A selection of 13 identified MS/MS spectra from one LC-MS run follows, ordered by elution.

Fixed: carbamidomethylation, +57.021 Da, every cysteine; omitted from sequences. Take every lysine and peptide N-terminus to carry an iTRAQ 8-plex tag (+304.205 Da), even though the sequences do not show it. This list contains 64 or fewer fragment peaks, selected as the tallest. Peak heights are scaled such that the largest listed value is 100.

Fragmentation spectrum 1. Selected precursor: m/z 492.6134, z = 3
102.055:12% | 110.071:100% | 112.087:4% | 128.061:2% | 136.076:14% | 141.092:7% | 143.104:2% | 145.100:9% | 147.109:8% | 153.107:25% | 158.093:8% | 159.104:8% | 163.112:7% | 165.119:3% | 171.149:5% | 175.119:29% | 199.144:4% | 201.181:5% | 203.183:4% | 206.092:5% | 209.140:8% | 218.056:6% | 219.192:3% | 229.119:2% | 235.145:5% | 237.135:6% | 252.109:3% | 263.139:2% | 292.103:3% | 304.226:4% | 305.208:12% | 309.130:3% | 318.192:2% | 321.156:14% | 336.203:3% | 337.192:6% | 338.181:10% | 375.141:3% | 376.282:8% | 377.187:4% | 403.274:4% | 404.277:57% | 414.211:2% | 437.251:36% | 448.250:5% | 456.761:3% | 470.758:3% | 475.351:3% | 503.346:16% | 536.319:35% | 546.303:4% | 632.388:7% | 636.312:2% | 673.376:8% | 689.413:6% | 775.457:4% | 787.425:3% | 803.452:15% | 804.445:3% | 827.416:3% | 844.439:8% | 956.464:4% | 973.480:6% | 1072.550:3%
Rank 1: VVEGNHVVYR (confident)
Elemental formula: C59[13C]7H106N19[15N]O18
Monoisotopic mass: 1474.8199 Da
Bonds covered: 9 of 9
Assignments: {"imm. E": 102.055, "imm. H": 110.071, "imm. R-NH3": 112.087, "imm. Y": 136.076, "y1-NH3+": 158.093, "int VV-CO": 171.149, "y1+": 175.119, "int VV": 199.144, "int HV-CO": 209.140, "int VE": 229.119, "int VY-CO": 235.145, "int HV": 237.135, "int NH": 252.109, "int VY": 263.139, "int GNH": 309.130, "y2-NH3+": 321.156, "int HVV": 336.203, "y5++": 337.192, "y2+": 338.181, "a1+": 376.282, "b1+": 404.277, "y7-NH3++": 414.211, "y3+": 437.251, "b6++": 470.758, "a2+": 475.351, "b2+": 503.346, "y4+": 536.319, "b3+": 632.388, "y5+": 673.376, "b4+": 689.413, "a5+": 775.457, "y6+": 787.425, "b5+": 803.452, "y7-NH3+": 827.416, "y7+": 844.439, "y8-NH3+": 956.464, "y8+": 973.480, "y9+": 1072.550}

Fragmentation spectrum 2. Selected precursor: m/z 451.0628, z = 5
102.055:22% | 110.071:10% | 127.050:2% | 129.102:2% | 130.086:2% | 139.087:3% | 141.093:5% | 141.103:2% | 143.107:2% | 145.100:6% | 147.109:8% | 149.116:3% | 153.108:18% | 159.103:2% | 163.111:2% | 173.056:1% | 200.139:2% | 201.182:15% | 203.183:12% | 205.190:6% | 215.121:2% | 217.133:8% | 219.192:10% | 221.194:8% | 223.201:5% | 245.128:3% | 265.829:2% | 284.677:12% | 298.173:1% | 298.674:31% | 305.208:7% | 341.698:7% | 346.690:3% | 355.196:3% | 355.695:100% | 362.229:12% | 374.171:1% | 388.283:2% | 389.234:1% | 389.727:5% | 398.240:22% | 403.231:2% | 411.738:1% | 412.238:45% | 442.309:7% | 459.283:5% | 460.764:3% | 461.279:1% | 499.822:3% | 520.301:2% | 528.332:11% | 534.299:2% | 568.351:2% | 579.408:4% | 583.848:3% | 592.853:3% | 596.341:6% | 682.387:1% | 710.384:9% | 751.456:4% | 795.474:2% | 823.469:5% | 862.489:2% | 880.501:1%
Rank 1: GPHNIPFEGDKK (confident)
Elemental formula: C81[13C]21H163N26[15N]3O27
Monoisotopic mass: 2250.2889 Da
Bonds covered: 10 of 11
Assignments: {"imm. E": 102.055, "imm. H": 110.071, "int GD": 173.056, "int PF-CO": 217.133, "int PF": 245.128, "b3++": 298.674, "whole tag": 305.208, "b4-H2O++": 346.690, "b4++": 355.695, "b1+": 362.229, "int PFE": 374.171, "b5-H2O++": 403.231, "b5++": 412.238, "y2++": 442.309, "b2+": 459.283, "b6++": 460.764, "y3++": 499.822, "y4++": 528.332, "b7++": 534.299, "a3+": 568.351, "y5-H2O++": 583.848, "y5++": 592.853, "b3+": 596.341, "a4+": 682.387, "b4+": 710.384, "a5+": 795.474, "b5+": 823.469}

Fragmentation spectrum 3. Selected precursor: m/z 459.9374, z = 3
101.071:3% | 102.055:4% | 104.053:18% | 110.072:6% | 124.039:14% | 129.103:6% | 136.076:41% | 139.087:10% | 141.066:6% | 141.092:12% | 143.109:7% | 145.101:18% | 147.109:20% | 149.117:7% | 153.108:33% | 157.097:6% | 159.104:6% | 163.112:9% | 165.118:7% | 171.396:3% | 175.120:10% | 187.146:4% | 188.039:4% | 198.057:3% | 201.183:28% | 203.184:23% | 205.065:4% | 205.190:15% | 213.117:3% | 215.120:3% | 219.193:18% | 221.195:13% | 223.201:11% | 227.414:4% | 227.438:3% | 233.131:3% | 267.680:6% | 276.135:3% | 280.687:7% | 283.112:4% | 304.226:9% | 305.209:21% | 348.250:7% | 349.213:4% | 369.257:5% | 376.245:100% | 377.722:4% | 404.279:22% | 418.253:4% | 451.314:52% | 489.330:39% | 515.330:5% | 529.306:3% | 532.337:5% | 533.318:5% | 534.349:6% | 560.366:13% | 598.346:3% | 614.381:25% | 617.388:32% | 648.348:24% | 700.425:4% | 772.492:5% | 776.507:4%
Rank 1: AIAGM(+15.99)YK (probable); or ALAM(+15.99)GYK (unlikely)
More than one sequence is compatible with the scan.
Elemental formula: C48[13C]14H104N14[15N]2O16S
Monoisotopic mass: 1376.7947 Da
Bonds covered: 6 of 6
Assignments under the best match: {"imm. M": 104.053, "imm. Y": 136.076, "whole tag": 305.209, "a1+": 348.250, "b1+": 376.245, "y1+": 451.314, "b2+": 489.330, "b3+": 560.366, "y2+": 614.381, "b4+": 617.388, "b5-CH4SO+": 700.425}

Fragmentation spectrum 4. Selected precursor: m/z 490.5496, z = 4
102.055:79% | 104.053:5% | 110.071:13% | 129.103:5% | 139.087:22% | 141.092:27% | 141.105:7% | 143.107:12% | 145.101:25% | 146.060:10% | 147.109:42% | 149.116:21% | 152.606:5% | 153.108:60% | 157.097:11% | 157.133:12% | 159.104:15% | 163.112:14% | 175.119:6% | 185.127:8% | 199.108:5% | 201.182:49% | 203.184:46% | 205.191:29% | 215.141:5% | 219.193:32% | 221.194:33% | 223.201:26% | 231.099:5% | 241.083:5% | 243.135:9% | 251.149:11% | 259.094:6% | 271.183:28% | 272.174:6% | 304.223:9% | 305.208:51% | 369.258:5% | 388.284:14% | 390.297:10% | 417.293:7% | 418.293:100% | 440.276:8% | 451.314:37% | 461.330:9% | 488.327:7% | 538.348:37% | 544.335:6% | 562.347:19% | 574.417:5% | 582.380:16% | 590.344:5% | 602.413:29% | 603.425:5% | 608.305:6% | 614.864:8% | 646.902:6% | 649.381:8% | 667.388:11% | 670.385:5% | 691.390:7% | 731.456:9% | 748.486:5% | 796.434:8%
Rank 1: LALEKEESK (confident)
Elemental formula: C66[13C]21H151N20[15N]3O26
Monoisotopic mass: 1958.1816 Da
Bonds covered: 7 of 8
Assignments: {"imm. E": 102.055, "whole tag": 305.208, "a1+": 390.297, "b1+": 418.293, "y1+": 451.314, "a2+": 461.330, "y2+": 538.348, "a3+": 574.417, "b5++": 582.380, "b3+": 602.413, "y5++": 614.864, "b6++": 646.902, "y3-H2O+": 649.381, "y3+": 667.388, "y6-H2O++": 670.385, "int EKE": 691.390, "b4+": 731.456, "y4+": 796.434}

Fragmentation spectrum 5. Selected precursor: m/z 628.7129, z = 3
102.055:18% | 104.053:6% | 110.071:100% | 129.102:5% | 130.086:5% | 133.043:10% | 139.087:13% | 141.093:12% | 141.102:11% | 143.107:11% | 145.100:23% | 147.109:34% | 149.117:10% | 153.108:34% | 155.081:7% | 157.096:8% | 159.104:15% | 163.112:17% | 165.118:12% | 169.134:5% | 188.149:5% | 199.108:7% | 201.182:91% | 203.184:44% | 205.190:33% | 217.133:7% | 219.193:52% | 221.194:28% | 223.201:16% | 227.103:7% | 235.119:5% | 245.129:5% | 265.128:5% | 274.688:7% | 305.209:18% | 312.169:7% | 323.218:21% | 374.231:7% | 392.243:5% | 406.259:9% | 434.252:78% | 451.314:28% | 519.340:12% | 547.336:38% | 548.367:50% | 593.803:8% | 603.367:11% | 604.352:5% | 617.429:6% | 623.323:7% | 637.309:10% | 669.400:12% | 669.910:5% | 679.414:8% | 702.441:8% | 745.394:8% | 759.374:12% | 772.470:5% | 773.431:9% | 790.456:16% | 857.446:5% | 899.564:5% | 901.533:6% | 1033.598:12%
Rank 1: ELPEKMPK (confident)
Elemental formula: C64[13C]21H146N19[15N]3O22S
Monoisotopic mass: 1883.1318 Da
Bonds covered: 6 of 7
Assignments: {"imm. E": 102.055, "imm. M": 104.053, "y2++": 274.688, "whole tag": 305.209, "a1+": 406.259, "b1+": 434.252, "y1+": 451.314, "a2+": 519.340, "b2+": 547.336, "y2+": 548.367, "b5++": 603.367, "y6++": 669.400, "y3+": 679.414, "b4+": 773.431}

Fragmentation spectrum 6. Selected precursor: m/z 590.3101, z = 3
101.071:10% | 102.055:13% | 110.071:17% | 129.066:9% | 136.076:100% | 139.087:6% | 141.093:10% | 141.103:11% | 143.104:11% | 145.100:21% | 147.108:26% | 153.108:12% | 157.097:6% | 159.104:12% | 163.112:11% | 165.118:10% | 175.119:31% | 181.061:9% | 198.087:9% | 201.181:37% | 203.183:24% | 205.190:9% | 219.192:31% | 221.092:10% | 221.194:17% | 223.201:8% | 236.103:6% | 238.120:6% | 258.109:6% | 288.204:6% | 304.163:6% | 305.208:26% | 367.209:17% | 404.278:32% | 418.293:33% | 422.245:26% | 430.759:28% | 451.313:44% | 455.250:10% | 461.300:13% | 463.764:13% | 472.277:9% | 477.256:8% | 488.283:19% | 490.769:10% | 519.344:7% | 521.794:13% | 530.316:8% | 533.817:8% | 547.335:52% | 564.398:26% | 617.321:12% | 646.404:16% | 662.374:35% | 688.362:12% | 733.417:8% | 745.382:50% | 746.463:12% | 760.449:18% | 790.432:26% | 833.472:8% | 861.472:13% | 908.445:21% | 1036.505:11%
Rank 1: VGSNAGAYGAEALER (confident)
Elemental formula: C68[13C]7H121N22[15N]O26
Monoisotopic mass: 1767.9058 Da
Bonds covered: 12 of 14
Assignments: {"imm. E": 102.055, "imm. Y": 136.076, "y1+": 175.119, "int GAE": 258.109, "y2+": 304.163, "b1+": 404.278, "b2+": 461.300, "y4+": 488.283, "b3-H2O+": 530.316, "y5+": 617.321, "b4+": 662.374, "y6+": 688.362, "b5+": 733.417, "y7+": 745.382, "b6+": 790.432, "a7+": 833.472, "b7+": 861.472, "y8+": 908.445, "y10+": 1036.505}

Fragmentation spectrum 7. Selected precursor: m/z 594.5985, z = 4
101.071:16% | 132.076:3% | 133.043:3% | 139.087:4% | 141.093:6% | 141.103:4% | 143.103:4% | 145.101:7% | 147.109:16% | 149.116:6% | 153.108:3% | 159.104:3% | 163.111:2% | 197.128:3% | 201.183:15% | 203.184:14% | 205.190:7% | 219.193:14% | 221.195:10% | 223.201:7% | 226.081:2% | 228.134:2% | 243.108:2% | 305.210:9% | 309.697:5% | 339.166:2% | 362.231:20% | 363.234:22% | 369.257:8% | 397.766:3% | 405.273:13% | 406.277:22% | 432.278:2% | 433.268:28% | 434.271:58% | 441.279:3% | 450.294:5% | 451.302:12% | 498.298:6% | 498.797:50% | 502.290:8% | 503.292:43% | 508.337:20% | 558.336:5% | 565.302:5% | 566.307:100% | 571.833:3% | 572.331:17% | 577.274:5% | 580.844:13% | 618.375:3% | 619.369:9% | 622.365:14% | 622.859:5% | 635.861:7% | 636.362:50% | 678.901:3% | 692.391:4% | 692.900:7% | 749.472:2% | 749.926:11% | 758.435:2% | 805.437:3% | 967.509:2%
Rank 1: KGSDFQLNQLQGK (confident)
Elemental formula: C84[13C]21H175N28[15N]3O30
Monoisotopic mass: 2374.3737 Da
Bonds covered: 10 of 12
Assignments: {"imm. Q": 101.071, "whole tag": 305.210, "b1++": 369.257, "b2++": 397.766, "b3-H2O++": 432.278, "b3++": 441.279, "b4++": 498.797, "y2+": 508.337, "b5++": 572.331, "y3-NH3+": 619.369, "b6++": 636.362, "b7++": 692.900, "y4+": 749.472, "b8++": 749.926, "b9-NH3++": 805.437}

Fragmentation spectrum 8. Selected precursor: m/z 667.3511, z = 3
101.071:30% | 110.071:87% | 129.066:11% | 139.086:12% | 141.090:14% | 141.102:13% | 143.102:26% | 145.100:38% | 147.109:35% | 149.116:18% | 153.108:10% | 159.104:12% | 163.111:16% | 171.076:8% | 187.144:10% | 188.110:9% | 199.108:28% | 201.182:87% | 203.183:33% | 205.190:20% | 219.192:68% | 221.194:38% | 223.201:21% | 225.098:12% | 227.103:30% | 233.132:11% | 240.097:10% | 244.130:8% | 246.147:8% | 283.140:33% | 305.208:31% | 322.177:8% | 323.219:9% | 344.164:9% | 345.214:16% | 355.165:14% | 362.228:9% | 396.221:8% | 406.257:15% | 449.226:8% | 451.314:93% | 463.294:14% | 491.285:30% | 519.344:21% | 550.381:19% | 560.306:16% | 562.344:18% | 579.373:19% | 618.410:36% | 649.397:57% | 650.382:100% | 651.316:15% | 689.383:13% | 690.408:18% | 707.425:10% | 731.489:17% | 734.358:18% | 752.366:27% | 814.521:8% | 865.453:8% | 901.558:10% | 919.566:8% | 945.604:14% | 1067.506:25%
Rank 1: WCTISDPEQQK (confident)
Elemental formula: C73[13C]14H138N22[15N]2O27S
Monoisotopic mass: 1999.0294 Da
Bonds covered: 8 of 10
Assignments: {"imm. Q": 101.071, "whole tag": 305.208, "y1+": 451.314, "a1+": 463.294, "b1+": 491.285, "y2-NH3+": 562.344, "y2+": 579.373, "b2+": 651.316, "y3-NH3+": 690.408, "y3+": 707.425, "b3-H2O+": 734.358, "b3+": 752.366, "b4+": 865.453, "b6+": 1067.506}

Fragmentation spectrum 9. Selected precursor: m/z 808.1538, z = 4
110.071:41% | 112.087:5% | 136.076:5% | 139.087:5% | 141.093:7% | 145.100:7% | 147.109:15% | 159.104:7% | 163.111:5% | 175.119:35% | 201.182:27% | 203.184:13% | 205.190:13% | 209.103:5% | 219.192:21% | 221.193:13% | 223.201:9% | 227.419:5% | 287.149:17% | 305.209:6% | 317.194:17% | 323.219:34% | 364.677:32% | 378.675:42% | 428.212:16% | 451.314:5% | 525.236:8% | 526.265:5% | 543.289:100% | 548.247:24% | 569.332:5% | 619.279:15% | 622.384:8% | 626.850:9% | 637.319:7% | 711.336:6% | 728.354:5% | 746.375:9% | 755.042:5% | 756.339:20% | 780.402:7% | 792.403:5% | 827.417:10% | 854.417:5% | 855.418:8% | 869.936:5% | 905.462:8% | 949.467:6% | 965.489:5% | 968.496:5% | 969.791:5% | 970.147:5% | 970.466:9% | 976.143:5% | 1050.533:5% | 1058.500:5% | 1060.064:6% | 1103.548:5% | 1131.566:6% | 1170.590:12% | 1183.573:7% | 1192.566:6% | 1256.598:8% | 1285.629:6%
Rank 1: FREDAHVLYSSEAFPTNFRDPEAAR (probable)
Elemental formula: C137[13C]7H213N40[15N]O44
Monoisotopic mass: 3228.5895 Da
Bonds covered: 7 of 24
Assignments: {"imm. H": 110.071, "imm. R-NH3": 112.087, "imm. Y": 136.076, "y1+": 175.119, "y3+": 317.194, "y5-NH3+": 526.265, "y5+": 543.289, "y11++": 637.319, "y13++": 746.375, "y15++": 854.417, "b12++": 869.936, "b13++": 905.462, "b14-NH3++": 970.466, "y9-NH3+": 1058.500, "y11-NH3+": 1256.598}

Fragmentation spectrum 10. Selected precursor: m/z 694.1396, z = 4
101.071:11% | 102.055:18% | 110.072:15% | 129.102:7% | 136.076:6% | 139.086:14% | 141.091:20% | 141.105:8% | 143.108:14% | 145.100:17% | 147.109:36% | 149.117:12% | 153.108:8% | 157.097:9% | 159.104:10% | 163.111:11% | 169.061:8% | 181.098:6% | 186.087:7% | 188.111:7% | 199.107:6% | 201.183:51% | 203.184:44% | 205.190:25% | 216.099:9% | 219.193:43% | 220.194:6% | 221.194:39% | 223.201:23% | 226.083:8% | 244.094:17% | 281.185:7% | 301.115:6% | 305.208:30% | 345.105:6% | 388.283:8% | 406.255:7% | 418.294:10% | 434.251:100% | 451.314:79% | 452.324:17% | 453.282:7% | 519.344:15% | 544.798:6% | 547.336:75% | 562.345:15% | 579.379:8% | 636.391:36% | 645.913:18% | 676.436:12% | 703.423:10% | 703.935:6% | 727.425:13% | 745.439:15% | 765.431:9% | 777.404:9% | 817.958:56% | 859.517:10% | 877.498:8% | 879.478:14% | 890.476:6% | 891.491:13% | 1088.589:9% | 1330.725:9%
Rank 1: ELPTLKDNDFINEGQK (confident)
Elemental formula: C102[13C]21H201N30[15N]3O38
Monoisotopic mass: 2772.5426 Da
Bonds covered: 12 of 15
Assignments: {"imm. Q": 101.071, "imm. E": 102.055, "int PT-H2O": 181.098, "int GQ": 186.087, "int PT": 199.107, "whole tag": 305.208, "a1+": 406.255, "b1+": 434.251, "y1+": 451.314, "a2+": 519.344, "b2+": 547.336, "y2-NH3+": 562.345, "y2+": 579.379, "y3+": 636.391, "b6++": 645.913, "b7++": 703.423, "b4-H2O+": 727.425, "b4+": 745.439, "y4+": 765.431, "int KDND": 777.404, "b9++": 817.958, "int PTLKD": 859.517, "y5+": 879.478, "b10++": 891.491}

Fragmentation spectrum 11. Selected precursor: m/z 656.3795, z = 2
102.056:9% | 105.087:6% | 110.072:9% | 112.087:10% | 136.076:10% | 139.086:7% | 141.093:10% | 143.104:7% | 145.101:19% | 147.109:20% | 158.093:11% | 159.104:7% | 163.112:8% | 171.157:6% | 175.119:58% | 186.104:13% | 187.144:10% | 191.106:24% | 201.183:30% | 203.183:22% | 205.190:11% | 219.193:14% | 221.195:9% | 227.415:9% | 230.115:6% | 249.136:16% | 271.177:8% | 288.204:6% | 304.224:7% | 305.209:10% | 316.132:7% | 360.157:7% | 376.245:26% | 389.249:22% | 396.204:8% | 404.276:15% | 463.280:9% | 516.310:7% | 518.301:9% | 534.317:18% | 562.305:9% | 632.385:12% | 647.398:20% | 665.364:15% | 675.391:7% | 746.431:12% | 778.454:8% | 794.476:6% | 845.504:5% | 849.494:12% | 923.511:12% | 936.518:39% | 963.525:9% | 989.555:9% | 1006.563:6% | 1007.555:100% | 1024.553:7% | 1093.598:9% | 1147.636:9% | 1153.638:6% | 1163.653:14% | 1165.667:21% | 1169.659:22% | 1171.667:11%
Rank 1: ASALFETIR (confident)
Elemental formula: C52[13C]7H98N15[15N]O17
Monoisotopic mass: 1310.7501 Da
Bonds covered: 8 of 8
Assignments: {"imm. E": 102.056, "imm. R-NH3": 112.087, "y1-NH3+": 158.093, "y1+": 175.119, "y2-NH3+": 271.177, "y2+": 288.204, "b1+": 376.245, "y3+": 389.249, "b2+": 463.280, "b3-H2O+": 516.310, "y4+": 518.301, "b3+": 534.317, "b4+": 647.398, "y5+": 665.364, "y6+": 778.454, "b5+": 794.476, "y7+": 849.494, "b6+": 923.511, "y8+": 936.518, "b7-H2O+": 1006.563, "b7+": 1024.553}

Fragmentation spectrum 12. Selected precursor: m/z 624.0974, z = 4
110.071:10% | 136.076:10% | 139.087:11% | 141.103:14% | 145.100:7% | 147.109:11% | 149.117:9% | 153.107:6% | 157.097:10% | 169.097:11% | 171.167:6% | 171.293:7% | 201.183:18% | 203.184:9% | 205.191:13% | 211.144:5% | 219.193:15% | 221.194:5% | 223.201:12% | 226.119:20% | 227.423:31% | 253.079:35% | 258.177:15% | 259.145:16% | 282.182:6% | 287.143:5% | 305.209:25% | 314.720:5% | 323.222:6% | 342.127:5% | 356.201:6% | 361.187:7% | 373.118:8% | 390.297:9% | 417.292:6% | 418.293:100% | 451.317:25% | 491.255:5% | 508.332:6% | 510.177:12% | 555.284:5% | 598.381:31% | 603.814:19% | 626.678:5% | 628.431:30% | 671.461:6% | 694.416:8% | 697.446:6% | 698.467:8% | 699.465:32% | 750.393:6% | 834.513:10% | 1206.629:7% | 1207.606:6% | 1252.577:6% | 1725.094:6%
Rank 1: LPLAISPAGYPCDHVFK (confident)
Elemental formula: C102[13C]14H181N27[15N]2O29S
Monoisotopic mass: 2492.3711 Da
Bonds covered: 9 of 16
Assignments: {"imm. H": 110.071, "imm. Y": 136.076, "int PA-CO": 141.103, "int PA": 169.097, "int PL": 211.144, "int PAG": 226.119, "whole tag": 305.209, "int PCD": 373.118, "a1+": 390.297, "b1+": 418.293, "y1+": 451.317, "int PCDH": 510.177, "y6++": 555.284, "y2+": 598.381, "y7++": 603.814, "b3+": 628.431, "y3+": 697.446, "b4+": 699.465, "y4+": 834.513, "y7+": 1206.629}

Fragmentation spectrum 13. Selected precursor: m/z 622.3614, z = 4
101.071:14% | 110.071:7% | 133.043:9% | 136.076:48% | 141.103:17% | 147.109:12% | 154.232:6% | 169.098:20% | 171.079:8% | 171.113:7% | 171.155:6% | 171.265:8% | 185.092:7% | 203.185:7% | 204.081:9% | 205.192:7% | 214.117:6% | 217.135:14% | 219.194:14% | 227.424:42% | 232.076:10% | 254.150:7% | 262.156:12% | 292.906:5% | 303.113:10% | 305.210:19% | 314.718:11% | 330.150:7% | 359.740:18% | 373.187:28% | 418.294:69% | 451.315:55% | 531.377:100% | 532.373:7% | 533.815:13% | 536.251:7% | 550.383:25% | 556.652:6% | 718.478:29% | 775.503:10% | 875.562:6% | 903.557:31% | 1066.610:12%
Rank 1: ILPFQYVLCAATSPAVK (confident)
Elemental formula: C102[13C]14H188N26[15N]2O29S
Monoisotopic mass: 2485.4228 Da
Bonds covered: 8 of 16
Assignments: {"imm. Q": 101.071, "imm. C(cam)": 133.043, "imm. Y": 136.076, "int PA-CO": 141.103, "int PA": 169.098, "int AV": 171.113, "int SP": 185.092, "int CA-CO": 204.081, "int CA": 232.076, "whole tag": 305.210, "y4++": 359.740, "int PFQ": 373.187, "b1+": 418.294, "y1+": 451.315, "b2+": 531.377, "y2-H2O+": 532.373, "int PFQY": 536.251, "y2+": 550.383, "y4+": 718.478, "b4+": 775.503, "a5+": 875.562, "b5+": 903.557, "b6+": 1066.610}

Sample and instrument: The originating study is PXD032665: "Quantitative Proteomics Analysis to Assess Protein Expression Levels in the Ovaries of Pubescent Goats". The sample was taken from Capra hircus. Digestion: trypsin. These spectra were measured on Q Exactive HF.